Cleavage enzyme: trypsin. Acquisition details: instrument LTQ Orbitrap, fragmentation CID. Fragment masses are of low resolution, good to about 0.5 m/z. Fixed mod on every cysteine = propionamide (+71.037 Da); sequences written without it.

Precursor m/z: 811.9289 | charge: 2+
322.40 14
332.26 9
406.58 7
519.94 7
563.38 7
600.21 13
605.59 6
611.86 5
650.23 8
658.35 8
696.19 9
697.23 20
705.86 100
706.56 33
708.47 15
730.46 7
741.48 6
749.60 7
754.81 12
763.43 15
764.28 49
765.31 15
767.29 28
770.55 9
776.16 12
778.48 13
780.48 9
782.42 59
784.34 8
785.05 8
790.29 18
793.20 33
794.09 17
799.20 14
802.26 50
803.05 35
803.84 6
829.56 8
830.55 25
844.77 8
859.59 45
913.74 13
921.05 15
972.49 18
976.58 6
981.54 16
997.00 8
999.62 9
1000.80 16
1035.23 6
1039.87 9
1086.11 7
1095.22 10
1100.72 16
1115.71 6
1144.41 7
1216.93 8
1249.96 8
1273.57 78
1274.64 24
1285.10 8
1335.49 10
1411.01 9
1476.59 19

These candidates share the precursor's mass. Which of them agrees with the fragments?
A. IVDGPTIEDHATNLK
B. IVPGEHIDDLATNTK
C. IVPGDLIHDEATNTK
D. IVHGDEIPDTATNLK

D fits best. Per candidate, the matched b and y ions number 5 for A, 4 for B, 5 for C and 10 for D.

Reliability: 99%
Peak annotations:
859.59,y8
972.49,y9
1273.57,y12
705.86,y13^2
764.28,b7
976.58,b9
1476.59,b14
332.26,b3-18
765.31,b7 13C
1274.64,y12 13C